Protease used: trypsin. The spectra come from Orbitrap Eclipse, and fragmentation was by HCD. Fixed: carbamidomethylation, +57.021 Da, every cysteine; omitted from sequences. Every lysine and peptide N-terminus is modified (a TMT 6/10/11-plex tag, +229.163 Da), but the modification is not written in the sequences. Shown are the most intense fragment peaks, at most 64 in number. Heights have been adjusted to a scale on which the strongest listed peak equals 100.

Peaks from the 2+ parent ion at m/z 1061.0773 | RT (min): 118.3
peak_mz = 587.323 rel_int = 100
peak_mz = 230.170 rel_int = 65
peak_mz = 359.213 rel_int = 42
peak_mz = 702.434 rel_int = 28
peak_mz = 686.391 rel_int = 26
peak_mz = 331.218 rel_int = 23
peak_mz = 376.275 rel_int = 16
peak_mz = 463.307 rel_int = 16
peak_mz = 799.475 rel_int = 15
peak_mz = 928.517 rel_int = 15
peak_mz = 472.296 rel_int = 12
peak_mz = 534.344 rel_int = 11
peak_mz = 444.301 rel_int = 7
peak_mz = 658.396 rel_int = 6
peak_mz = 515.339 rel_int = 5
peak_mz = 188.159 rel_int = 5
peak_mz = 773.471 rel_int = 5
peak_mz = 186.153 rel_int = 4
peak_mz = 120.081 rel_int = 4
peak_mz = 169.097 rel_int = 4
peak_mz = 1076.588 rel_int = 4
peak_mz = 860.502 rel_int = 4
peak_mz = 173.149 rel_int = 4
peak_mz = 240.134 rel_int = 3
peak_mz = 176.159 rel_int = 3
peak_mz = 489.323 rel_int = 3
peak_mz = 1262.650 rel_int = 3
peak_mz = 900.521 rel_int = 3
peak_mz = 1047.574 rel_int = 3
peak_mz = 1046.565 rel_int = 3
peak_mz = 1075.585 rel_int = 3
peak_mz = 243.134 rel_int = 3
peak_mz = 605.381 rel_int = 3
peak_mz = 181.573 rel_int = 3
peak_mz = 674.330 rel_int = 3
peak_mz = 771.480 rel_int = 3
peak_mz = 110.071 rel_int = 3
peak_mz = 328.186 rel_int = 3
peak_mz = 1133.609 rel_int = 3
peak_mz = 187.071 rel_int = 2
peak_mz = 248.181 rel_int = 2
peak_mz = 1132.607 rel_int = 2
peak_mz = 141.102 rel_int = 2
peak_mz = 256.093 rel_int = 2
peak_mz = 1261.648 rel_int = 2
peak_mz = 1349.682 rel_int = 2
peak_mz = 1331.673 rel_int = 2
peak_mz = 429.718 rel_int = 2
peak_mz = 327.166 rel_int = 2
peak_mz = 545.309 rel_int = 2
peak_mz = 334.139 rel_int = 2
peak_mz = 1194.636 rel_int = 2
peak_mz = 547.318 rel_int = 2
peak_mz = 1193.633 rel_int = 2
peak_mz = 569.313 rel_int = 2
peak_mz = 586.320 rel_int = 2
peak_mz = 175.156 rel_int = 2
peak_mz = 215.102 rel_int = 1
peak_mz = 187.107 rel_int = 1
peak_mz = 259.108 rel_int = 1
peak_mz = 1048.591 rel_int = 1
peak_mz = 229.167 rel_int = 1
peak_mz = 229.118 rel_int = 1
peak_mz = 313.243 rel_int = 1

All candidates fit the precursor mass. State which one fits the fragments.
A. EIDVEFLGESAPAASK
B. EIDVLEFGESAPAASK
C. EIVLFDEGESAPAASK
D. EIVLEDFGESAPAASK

Candidate B: EIDVLEFGESAPAASK. The number of matched b and y ions is 15 for A, 18 for B, 13 for C and 15 for D.

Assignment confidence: 0.99
Assignments: 376.275 [y1]; 463.307 [y2]; 534.344 [y3]; 605.381 [y4]; 702.434 [y5]; 773.471 [y6]; 860.502 [y7]; 1046.565 [y9]; 1193.633 [y10]; 359.213 [b1]; 472.296 [b2]; 587.323 [b3]; 686.391 [b4]; 799.475 [b5]; 928.517 [b6]; 1075.585 [b7]; 1132.607 [b8]; 1261.648 [b9]; 569.313 [b3-H2O]; 331.218 [a1]; 444.301 [a2]; 658.396 [a4]; 771.480 [a5]; 900.521 [a6]; 141.102 [int(AP-CO)]; 169.097 [int(AP)]; 187.071 [int(GE)]; 187.107 [int(DV-CO)]; 215.102 [int(DV)]; 229.118 [int(ID)]; 240.134 [int(APA)]; 243.134 [int(LE)]; 327.166 [int(SAPA)]; 328.186 [int(IDV)]; 334.139 [int(EFG)]; 120.081 [imm F]; 230.170 [cleaved tag]; 1047.574 [y9 13C]; 1076.588 [b7 13C]; 1133.609 [b8 13C]; 1194.636 [y10 13C]; 1262.650 [b9 13C]